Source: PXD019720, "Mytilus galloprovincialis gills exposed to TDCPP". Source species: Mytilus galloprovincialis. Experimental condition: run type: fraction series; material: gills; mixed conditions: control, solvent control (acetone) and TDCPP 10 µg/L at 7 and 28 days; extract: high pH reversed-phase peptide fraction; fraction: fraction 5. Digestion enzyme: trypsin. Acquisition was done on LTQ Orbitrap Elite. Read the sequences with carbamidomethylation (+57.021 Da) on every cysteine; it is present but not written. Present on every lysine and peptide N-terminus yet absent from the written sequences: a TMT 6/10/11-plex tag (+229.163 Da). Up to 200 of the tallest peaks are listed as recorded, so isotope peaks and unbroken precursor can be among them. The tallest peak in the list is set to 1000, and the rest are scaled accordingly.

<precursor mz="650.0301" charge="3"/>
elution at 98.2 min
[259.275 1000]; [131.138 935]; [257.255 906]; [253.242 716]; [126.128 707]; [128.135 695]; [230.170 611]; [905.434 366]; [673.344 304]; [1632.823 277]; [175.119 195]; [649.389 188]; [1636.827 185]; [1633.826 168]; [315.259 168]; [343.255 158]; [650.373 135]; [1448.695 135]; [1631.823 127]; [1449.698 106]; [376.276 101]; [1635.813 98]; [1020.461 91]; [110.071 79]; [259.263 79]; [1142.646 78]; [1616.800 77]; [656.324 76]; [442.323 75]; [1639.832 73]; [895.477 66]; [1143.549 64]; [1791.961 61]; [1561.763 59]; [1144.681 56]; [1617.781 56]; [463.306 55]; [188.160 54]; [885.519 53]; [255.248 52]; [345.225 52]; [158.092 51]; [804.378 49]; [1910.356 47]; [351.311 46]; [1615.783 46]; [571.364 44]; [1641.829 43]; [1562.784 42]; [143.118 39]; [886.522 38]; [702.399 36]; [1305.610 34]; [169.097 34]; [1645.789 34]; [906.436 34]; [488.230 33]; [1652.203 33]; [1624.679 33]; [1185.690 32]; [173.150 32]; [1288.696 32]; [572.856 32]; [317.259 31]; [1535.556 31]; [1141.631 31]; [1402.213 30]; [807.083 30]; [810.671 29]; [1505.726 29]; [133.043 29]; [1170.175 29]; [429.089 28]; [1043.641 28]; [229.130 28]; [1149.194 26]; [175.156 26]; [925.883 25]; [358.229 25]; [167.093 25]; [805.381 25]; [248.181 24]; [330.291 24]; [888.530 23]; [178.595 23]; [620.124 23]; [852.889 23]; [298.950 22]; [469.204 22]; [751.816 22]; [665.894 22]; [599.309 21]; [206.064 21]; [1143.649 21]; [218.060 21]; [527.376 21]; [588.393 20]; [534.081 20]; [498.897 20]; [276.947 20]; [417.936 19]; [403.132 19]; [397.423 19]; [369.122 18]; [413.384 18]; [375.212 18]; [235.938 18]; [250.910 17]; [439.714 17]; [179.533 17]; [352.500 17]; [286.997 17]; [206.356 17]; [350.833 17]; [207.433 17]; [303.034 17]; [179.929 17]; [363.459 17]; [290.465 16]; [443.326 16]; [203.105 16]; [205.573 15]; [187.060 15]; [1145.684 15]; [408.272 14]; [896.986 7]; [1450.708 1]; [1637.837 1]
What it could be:
* IVEKDTMPACGIR, probability 0.99
Modifications: only the fixed ones
Chemical formula: C78[13C]8H148N20[15N]2O24S2
Precursor mass error: -0.1 ppm
Bonds covered: 9 of 12
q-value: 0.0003
Source protein: RNA helicase (MGAL_10B055358, A0A8B6C6W9)
Residues: 530-542
Protein's organism: Mytilus galloprovincialis
Precursor neutral mass: 1947.068 Da
Order not fixed by the main ion series: P8-C10, G11-I12
Identified fragments: 126.128 = reporter; 128.135 = reporter; 131.138 = reporter; 133.043 = Imm-C(cam); 158.092 = y1-NH3; 175.119 = y1; 230.170 = tag ion; 315.259 = a1; 343.255 = b1; 345.225 = y3; 442.323 = b2; 443.326 = b2 isotope; 488.230 = y4-NH3; 571.364 = b3; 572.856 = b6++; 656.324 = y6-NH3; 673.344 = y6; 804.378 = y7; 805.381 = y7 isotope; 905.434 = y8; 906.436 = y8 isotope; 1020.461 = y9; 1043.641 = b5